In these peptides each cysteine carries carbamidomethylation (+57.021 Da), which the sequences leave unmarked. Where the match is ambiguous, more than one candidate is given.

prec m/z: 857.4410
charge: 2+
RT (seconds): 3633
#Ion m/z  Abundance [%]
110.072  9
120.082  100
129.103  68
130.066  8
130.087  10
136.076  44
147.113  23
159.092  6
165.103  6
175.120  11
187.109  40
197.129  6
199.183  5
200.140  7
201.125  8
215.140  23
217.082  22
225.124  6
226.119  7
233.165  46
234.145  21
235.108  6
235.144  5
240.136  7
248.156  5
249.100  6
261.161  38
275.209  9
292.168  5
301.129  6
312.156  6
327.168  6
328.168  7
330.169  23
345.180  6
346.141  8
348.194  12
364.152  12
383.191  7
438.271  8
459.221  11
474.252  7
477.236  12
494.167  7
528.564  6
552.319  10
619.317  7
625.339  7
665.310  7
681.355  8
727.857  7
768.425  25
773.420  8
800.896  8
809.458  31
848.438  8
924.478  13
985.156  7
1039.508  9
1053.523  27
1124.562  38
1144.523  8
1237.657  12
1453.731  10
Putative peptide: LFSELAEDKENYKK
Certainty: secure, 99%
Other contenders: none in contention
Modified residues: none
Elemental formula: C77H120N18O26
Monoisotopic mass: 1712.8621 Da
Mass error: +3.1 ppm
Explained intensity: 67%
From protein: Heat shock protein HSP 90-beta (HSP90AB1, P08238)
Order taken from the database: none
Explained peaks:
147.113: y1
275.209: y2
438.271: y3
552.319: y4
681.355: y5
809.458: y6
924.478: y7
1053.523: y8
1124.562: y9
1237.657: y10
619.317: y10(2+)
1453.731: y12
800.896: y13(2+)
261.161: b2
348.194: b3
477.236: b4
129.103: y1-18
130.087: y1-17
459.221: b4-18
233.165: a2
848.438: precursor-18(2+)
217.082: internal SE
235.108: internal FS
292.168: internal YK
312.156: internal SEL-18
330.169: internal SEL
346.141: internal FSE-18
364.152: internal FSE
120.082: immonium F
136.076: immonium Y

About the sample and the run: Taxon: Homo sapiens. Dissociation method: HCD.